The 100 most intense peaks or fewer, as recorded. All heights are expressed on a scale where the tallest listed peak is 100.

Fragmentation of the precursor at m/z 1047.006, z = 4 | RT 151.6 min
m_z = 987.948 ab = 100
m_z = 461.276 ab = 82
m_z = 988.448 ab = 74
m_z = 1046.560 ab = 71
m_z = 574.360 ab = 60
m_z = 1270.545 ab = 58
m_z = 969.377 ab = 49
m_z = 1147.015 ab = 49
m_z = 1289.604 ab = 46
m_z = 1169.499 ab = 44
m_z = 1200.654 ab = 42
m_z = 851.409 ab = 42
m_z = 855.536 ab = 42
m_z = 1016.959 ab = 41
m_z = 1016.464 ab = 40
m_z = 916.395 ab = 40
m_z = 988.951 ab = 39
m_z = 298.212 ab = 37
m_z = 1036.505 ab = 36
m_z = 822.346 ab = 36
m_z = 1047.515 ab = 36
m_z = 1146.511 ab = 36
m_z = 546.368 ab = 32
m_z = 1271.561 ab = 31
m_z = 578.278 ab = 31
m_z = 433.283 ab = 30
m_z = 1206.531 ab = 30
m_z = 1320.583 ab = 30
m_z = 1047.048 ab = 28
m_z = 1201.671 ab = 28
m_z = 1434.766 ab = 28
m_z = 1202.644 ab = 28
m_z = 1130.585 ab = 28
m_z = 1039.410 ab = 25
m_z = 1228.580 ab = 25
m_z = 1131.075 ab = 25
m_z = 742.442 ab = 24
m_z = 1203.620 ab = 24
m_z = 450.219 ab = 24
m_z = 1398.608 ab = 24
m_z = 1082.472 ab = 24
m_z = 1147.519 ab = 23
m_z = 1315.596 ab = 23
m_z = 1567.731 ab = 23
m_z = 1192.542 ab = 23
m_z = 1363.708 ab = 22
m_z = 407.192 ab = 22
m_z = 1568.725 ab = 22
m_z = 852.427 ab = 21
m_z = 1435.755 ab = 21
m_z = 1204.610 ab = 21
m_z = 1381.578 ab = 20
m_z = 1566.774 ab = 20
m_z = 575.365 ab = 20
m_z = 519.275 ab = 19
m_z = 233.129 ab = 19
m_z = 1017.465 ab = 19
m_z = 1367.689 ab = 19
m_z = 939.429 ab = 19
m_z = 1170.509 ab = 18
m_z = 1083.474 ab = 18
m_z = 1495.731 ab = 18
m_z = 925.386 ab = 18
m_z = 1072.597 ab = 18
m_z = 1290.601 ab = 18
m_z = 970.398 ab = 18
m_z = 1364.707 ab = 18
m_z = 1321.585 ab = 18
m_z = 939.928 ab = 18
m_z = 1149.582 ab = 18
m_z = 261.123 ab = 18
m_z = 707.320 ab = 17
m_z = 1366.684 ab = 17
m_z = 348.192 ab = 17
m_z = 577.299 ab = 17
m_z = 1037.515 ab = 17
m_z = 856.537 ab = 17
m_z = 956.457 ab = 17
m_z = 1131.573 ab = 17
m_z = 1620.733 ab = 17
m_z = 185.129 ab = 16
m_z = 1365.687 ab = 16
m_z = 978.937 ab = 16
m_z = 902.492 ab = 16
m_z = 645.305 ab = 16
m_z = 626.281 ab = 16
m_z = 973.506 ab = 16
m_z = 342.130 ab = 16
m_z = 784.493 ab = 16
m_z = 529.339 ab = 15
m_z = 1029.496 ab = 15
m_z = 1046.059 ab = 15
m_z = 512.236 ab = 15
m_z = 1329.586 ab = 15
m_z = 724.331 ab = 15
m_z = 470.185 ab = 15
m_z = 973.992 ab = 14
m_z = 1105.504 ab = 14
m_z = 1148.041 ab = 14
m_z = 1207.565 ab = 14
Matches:
- ALLYLPIAPEVEDPEENPYGPPPDAVQTSLM(ox)DEGASSEK | 99%
Modifications: oxidation on M31
Theoretical neutral mass: 4183.9671 Da
Intensity explained: 48%
Source protein: Retinoblastoma-binding protein 5 (RBBP5, Q15291)
Position in protein: 398-436
Identified fragments:
y19(2+)	987.948
b4	461.276
y19(2+) iso1	988.448
b5	574.360
y12	1270.545
y9	969.377
y22(2+) iso1	1147.015
y11	1169.499
b8	855.536
y20(2+) iso1	1016.959
y20(2+)	1016.464
y19(2+) iso2	988.951
b3	298.212
y8	822.346
y22(2+)	1146.511
a5	546.368
y6	578.278
a4	433.283
y4	450.219
y13	1398.608
y10	1082.472
y22(2+) iso2	1147.519
internal PPPD	407.192
y13-NH3	1381.578
b5 iso1	575.365
y20(2+) iso2	1017.465
y18(2+)	939.429
y11 iso1	1170.509
y10 iso1	1083.474
y18(2+) iso1	939.928
y7	707.320
internal PPPDAV	577.299
b8 iso1	856.537
b2	185.129
y19-H2O(2+)	978.937
internal EDP	342.130
b7	784.493
internal PEEN	470.185
y11-CH4SO	1105.504

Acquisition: Sample from Homo sapiens. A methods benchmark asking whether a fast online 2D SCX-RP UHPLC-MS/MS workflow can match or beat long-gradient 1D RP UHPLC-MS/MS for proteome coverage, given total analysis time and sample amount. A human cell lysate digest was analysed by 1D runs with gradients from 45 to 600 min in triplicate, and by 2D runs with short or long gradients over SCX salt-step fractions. Recorded for this sample: run type: fraction series; material: cell lysate tryptic digest; method: 2D SCX-RP UHPLC-MS/MS, long gradients; fraction: SCX 10 mM salt step. The peptides result from digestion with trypsin. Peptides were fragmented with HCD.